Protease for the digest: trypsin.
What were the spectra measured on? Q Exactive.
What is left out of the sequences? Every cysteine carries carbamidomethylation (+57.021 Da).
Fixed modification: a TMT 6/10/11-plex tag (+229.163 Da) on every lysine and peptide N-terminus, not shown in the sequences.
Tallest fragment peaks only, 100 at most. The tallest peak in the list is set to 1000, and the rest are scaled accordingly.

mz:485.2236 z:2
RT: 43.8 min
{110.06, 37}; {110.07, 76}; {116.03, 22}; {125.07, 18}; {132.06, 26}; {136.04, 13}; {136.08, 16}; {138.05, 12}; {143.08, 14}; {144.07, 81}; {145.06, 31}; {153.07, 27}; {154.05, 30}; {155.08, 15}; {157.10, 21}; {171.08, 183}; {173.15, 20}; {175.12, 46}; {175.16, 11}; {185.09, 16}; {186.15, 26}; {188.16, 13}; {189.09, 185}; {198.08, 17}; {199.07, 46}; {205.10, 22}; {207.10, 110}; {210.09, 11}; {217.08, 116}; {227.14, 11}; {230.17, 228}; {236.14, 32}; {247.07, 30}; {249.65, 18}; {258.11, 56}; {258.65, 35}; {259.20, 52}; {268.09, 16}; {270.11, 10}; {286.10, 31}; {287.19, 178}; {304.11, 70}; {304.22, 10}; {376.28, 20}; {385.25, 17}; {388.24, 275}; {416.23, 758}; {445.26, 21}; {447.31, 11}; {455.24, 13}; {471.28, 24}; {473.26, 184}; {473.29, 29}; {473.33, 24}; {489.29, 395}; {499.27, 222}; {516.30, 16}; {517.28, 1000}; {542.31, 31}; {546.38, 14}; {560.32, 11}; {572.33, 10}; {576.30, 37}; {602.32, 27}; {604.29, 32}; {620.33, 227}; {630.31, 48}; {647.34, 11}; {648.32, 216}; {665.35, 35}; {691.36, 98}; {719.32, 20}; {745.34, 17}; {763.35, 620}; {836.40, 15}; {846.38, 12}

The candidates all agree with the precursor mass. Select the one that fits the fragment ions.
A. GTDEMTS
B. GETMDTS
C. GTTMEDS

B, i.e. GETMDTS.

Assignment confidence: strong, 95%
Peak labels:
y2	207.10
b1	287.19
b2	416.23
b3	517.28
b4	648.32
b5	763.35
y2-H2O	189.09
y3-H2O	304.11
b3-H2O	499.27
b4-H2O	630.31
b5-H2O	745.34
b6-H2O	846.38
a1	259.20
a2	388.24
a3	489.29
a4	620.33
int. DT-H2O	199.07
int. DT	217.08
int. MD	247.07
tag ion	230.17